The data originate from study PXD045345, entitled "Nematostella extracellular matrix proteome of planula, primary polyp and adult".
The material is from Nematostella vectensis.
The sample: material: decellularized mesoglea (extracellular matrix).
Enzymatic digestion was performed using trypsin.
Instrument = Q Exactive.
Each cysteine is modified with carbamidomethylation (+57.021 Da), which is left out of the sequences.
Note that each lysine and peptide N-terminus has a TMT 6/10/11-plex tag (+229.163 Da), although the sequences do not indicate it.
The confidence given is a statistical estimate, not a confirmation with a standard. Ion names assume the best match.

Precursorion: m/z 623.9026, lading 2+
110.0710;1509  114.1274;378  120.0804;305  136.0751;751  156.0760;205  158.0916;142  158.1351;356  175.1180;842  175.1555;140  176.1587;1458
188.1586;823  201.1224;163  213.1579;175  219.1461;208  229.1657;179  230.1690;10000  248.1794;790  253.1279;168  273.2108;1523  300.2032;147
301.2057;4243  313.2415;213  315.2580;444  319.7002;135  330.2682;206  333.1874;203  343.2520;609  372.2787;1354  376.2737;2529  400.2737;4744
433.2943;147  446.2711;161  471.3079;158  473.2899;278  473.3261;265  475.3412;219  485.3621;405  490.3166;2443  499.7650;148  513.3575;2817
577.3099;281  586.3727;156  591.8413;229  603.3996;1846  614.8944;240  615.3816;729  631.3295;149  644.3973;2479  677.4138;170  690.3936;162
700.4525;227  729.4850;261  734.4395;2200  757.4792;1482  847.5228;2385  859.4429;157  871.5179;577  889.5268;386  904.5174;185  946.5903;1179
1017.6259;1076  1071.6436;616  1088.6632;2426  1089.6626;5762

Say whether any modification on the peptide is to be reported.
None.

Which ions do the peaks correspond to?
376.2737: y1, 490.3166: y2, 603.3996: y3, 734.4395: y4, 847.5228: y5, 946.5903: y6, 301.2057: b1, 400.2737: b2, 513.3575: b3, 644.3973: b4, 757.4792: b5, 871.5179: b6, 473.2899: y2-NH3, 586.3727: y3-NH3, 273.2108: a1, 372.2787: a2, 485.3621: a3, 729.4850: a5, 614.8944: precursor-H2O^2, 615.3816: precursor-NH3^2, 213.1579: internal VI, 230.1690: whole tag

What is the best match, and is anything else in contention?
  AVIMLNK	0.99

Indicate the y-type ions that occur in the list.
y1, y2, y3, y4, y5 and y6.

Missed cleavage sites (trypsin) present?
Missed sites: 0.

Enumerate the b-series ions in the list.
b1, b2, b3, b4, b5 and b6.

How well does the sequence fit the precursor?
The calculated m/z comes out at 623.9015, for an error of +1.8 ppm.